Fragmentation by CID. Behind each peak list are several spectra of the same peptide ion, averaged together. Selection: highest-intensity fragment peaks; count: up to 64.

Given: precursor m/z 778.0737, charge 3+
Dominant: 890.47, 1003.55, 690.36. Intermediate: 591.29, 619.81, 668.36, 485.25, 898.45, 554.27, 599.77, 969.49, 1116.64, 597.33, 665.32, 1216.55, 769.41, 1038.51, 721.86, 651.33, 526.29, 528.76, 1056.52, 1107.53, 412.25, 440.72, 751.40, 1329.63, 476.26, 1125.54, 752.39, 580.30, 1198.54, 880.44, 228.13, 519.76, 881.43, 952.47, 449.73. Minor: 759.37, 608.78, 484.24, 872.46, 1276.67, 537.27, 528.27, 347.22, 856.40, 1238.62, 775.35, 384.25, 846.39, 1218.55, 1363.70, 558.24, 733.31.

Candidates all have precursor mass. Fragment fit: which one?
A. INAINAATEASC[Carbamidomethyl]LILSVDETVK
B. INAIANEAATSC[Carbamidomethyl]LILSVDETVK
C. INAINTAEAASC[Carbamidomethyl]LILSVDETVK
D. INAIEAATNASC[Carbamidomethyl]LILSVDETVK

Choice A (INAINAATEASC[Carbamidomethyl]LILSVDETVK).

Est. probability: 99%
Peak annotations: b2 at 228.13 | y3 at 347.22 | a4 at 384.25 | b4 at 412.25 | y4 at 476.26 | b5 at 526.29 | b6-NH3 at 580.30 | y5 at 591.29 | b6 at 597.33 | b7-NH3 at 651.33 | b7 at 668.36 | y6 at 690.36 | b8-H2O at 751.40 | b8-H2O iso1 at 752.39 | y7-H2O at 759.37 | b8 at 769.41 | y8-H2O at 872.46 | b9-H2O at 880.44 | b9-NH3 at 881.43 | y8 at 890.47 | b9 at 898.45 | b10 at 969.49 | y9 at 1003.55 | b11-H2O at 1038.51 | b11 at 1056.52 | y10 at 1116.64 | b12-H2O at 1198.54 | b12 at 1216.55 | y11 at 1276.67 | b13 at 1329.63 | y12 at 1363.70